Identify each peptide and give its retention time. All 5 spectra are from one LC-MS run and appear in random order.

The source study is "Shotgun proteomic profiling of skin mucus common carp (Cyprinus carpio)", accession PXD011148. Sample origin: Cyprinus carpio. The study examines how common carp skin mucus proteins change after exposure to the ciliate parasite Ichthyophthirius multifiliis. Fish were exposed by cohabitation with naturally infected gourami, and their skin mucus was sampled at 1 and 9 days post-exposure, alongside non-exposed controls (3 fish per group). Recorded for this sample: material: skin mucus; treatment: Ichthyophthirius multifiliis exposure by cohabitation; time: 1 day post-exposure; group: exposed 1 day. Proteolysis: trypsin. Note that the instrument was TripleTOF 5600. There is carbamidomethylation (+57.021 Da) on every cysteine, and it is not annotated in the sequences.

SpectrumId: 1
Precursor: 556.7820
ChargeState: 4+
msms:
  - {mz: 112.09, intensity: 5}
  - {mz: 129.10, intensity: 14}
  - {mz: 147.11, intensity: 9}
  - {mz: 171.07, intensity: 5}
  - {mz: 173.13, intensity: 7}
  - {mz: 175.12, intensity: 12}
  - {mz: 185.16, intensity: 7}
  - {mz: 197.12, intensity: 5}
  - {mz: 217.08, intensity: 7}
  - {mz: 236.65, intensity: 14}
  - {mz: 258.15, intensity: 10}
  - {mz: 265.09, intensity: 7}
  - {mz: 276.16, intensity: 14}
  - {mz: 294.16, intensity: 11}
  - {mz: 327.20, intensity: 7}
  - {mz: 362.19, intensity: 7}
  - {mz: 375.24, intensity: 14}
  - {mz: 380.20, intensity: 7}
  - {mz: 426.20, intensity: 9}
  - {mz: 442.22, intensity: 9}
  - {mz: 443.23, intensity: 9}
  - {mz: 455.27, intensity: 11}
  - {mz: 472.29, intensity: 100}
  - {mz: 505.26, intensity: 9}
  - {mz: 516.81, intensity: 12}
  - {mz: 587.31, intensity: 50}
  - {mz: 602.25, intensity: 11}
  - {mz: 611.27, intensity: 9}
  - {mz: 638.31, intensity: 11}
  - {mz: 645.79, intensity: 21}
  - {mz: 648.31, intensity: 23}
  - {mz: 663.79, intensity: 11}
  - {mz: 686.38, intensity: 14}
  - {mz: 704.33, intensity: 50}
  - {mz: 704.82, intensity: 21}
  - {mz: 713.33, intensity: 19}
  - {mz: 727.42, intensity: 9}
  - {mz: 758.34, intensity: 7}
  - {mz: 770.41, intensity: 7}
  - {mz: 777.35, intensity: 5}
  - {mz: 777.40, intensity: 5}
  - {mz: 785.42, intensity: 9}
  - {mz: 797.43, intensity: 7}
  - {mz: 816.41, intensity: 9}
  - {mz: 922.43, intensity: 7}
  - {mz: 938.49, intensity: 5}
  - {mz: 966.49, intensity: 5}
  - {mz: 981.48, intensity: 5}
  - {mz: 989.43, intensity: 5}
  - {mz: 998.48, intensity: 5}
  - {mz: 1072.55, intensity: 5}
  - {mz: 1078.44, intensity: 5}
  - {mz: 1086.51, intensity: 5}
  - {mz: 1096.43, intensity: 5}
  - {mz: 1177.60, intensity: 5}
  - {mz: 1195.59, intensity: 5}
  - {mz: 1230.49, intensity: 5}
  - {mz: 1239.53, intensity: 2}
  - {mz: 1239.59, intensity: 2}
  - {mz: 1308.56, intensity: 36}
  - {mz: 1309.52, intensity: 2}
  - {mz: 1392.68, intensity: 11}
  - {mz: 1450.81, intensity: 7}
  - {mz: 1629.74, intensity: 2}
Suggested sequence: LVNSHSM[+15.9949]HETSSVLVDPVTR
Confidence in the match: very high, 99%
What each peak is:
112.09 Imm-R-NH3
175.12 y1+
236.65 y4++
294.16 y5++
327.20 b3+
375.24 y3+
455.27 y4-NH3+
472.29 y4+
587.31 y5+
611.27 b11-H2O++
663.79 b12++
686.38 y6+
704.33 b13-H2O++
704.82 b13-NH3++
713.33 b13++
922.43 b8+
1239.53 b11+
1308.56 b12-H2O+
Retention time: 28.0 min

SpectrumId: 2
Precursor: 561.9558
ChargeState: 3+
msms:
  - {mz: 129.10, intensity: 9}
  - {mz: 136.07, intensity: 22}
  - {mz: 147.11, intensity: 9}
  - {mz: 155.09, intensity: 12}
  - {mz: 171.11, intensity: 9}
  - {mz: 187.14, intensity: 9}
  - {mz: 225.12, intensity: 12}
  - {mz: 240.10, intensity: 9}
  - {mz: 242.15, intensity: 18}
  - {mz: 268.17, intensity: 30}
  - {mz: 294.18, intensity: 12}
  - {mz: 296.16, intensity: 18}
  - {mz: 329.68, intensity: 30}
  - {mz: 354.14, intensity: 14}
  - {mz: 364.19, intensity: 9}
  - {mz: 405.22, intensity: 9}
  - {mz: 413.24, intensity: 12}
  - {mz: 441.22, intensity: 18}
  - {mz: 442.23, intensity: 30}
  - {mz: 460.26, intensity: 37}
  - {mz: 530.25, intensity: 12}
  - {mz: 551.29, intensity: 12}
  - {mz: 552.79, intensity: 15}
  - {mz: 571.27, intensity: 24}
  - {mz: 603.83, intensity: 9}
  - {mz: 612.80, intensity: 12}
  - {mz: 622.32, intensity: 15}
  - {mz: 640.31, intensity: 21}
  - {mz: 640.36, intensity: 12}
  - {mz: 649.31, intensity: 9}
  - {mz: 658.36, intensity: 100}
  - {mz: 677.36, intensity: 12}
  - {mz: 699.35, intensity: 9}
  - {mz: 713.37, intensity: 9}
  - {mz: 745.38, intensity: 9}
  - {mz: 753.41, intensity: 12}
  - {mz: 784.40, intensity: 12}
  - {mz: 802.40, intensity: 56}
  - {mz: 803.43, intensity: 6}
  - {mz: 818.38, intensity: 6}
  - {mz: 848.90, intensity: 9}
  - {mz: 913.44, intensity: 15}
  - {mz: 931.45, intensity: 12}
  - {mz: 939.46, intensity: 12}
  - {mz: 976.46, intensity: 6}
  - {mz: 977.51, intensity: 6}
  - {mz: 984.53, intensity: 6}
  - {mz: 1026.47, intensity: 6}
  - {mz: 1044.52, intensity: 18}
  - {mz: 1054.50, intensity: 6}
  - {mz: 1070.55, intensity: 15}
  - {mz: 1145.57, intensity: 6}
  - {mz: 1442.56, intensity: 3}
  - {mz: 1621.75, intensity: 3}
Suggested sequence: EAIQPTLEGSPTGGQAK
Confidence in the match: very high, 99%
What each peak is:
147.11 y1+
296.16 b3-H2O+
329.68 y7++
364.19 y8-H2O++
442.23 b4+
460.26 y5+
622.32 b6-H2O+
658.36 y7+
745.38 y8+
753.41 b7+
784.40 y9-H2O+
802.40 y9+
913.44 y10-H2O+
931.45 y10+
939.46 b9+
1044.52 y11+
1145.57 y12+
Retention time: 26.9 min

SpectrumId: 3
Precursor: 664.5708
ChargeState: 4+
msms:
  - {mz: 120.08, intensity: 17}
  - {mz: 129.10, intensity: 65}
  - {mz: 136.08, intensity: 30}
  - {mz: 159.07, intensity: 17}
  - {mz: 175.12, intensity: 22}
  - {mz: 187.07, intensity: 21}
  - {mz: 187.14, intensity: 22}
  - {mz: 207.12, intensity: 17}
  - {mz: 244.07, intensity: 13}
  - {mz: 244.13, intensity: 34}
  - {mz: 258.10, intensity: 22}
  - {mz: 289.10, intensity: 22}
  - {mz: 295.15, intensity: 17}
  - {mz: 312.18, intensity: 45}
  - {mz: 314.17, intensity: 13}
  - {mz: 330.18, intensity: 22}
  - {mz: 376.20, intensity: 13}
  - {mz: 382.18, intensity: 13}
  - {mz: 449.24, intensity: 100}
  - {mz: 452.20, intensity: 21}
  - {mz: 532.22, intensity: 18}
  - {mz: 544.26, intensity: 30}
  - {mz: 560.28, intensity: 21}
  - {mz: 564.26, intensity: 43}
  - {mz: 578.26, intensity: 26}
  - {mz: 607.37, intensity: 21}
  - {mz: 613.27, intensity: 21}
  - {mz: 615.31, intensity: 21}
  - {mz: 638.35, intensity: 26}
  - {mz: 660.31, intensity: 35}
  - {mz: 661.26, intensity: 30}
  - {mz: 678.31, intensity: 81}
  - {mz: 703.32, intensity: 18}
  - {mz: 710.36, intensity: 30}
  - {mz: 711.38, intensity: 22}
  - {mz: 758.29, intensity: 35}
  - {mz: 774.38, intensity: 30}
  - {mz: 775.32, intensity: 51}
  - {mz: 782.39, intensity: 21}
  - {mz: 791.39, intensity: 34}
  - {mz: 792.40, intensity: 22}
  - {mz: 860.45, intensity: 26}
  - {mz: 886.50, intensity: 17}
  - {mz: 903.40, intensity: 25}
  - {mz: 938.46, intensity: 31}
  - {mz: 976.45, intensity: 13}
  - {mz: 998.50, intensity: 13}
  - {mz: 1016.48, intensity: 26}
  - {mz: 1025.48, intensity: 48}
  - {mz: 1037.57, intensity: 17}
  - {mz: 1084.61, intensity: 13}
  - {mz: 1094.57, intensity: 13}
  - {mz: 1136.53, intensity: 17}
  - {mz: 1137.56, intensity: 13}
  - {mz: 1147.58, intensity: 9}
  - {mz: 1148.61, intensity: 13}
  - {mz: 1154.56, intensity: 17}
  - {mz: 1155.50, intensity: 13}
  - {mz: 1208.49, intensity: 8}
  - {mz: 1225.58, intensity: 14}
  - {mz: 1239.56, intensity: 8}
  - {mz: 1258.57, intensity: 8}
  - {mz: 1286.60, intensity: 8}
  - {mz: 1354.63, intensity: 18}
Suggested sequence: CQKDQDKIATLEAESFINDHHR
Confidence in the match: very high, 99%
What each peak is:
120.08 Imm-F
175.12 y1+
244.13 internal KD
258.10 b4-NH3++
289.10 b2+
295.15 y2-NH3+
312.18 y2+
314.17 internal LEA
449.24 y3+
452.20 b7++
532.22 b4+
544.26 b9++
564.26 y4+
660.31 precursor-NH3++++
678.31 y5+
758.29 b6-NH3+
774.38 y6-NH3+
791.39 y6+
903.40 b7+
938.46 y7+
998.50 y17++
1016.48 b8+
1025.48 y8+
1136.53 y9-H2O+
1154.56 y9+
1225.58 y10+
1354.63 y11+
Retention time: 37.1 min

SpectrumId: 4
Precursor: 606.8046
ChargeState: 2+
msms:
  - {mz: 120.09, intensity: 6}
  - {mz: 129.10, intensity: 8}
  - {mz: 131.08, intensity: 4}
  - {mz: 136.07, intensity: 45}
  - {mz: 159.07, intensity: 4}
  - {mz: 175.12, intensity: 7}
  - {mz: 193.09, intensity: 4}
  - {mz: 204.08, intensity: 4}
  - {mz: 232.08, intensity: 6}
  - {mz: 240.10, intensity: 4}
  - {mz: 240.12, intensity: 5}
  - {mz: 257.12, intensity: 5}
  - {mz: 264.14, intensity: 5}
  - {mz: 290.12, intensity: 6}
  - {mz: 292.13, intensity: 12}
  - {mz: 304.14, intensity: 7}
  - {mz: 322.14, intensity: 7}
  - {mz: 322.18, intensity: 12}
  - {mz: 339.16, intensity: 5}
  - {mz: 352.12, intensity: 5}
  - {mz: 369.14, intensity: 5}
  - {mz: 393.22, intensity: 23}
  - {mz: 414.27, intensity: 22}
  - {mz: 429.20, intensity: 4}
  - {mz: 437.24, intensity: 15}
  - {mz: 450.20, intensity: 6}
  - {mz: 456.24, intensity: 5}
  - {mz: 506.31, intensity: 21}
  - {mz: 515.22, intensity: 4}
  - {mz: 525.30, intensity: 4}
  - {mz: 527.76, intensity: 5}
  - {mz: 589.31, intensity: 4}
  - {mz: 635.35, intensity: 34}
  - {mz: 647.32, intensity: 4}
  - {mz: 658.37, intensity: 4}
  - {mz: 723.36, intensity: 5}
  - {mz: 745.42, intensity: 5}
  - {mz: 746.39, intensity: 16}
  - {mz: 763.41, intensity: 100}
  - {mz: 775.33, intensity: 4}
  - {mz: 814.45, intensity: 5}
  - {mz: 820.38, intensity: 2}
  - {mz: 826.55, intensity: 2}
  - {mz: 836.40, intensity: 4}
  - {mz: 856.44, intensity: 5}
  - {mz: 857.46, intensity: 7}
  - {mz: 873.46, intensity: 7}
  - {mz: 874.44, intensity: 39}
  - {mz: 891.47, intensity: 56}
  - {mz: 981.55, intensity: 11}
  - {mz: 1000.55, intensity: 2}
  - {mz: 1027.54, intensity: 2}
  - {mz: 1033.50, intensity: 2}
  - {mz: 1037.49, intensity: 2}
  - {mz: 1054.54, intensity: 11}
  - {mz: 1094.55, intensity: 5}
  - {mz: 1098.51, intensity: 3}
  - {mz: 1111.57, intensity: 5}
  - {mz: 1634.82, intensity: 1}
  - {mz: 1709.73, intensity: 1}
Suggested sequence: TGYQQELAFR
Confidence in the match: very high, 99%
What each peak is:
131.08 a2+
136.07 Imm-Y
175.12 y1+
257.12 internal QQ
322.14 b3+
322.18 y2+
393.22 y3+
437.24 y7-H2O++
450.20 b4+
506.31 y4+
527.76 y8++
635.35 y5+
746.39 y6-NH3+
763.41 y6+
820.38 b7+
873.46 y7-H2O+
874.44 y7-NH3+
891.47 y7+
1037.49 y8-NH3+
1054.54 y8+
1094.55 y9-NH3+
1111.57 y9+
Retention time: 33.2 min

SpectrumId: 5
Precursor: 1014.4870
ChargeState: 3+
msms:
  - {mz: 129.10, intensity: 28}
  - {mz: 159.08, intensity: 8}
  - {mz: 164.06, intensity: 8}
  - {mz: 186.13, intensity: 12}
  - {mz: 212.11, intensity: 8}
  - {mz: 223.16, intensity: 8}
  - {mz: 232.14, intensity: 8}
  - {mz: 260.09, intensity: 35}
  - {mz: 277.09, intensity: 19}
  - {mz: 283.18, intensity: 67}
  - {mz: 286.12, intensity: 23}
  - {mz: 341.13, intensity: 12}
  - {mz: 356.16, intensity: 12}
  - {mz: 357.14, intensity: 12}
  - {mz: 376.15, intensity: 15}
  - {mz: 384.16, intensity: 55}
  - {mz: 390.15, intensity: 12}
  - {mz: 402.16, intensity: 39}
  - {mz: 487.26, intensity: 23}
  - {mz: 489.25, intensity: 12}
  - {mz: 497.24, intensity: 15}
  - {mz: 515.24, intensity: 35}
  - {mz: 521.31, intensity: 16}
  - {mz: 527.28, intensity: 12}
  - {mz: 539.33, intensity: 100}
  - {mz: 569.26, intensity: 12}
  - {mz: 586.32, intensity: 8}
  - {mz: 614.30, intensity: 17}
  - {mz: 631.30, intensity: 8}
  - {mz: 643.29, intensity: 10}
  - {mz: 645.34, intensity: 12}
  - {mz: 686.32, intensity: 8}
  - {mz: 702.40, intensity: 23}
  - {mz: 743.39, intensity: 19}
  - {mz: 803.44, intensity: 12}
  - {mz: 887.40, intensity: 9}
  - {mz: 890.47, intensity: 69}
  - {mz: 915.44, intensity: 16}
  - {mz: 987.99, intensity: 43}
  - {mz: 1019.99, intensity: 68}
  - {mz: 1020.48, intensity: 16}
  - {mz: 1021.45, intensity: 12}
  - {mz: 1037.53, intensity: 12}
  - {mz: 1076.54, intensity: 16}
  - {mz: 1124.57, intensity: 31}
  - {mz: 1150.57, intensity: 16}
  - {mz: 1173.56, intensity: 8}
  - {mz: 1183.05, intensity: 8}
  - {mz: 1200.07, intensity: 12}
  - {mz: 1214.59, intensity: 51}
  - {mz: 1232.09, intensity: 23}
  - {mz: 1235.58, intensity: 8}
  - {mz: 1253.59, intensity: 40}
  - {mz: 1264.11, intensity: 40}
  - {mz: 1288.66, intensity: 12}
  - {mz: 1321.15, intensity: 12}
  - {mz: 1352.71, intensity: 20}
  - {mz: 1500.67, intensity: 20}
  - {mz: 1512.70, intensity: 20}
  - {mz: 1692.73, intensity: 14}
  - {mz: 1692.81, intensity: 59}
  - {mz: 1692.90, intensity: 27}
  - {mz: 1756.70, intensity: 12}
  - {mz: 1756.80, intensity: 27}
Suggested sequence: SGDAAIVEM[+15.9949]IPGKPM[+15.9949]CVESFSTYPPLGR
Confidence in the match: very high, 99%
What each peak is:
232.14 y2+
260.09 b3+
277.09 internal EM[+15.9949]
376.15 internal VEM[+15.9949]
384.16 b5-H2O+
402.16 b5+
497.24 b6-H2O+
515.24 b6+
539.33 y5+
614.30 b7+
702.40 y6+
803.44 y7+
890.47 y8+
987.99 y18-CH4SO++
1019.99 y18++
1037.53 y9+
1076.54 y19++
1124.57 y10+
1214.59 y21++
1253.59 y11+
1264.11 y22++
1512.70 y13+
1756.80 y15+
Retention time: 69.9 min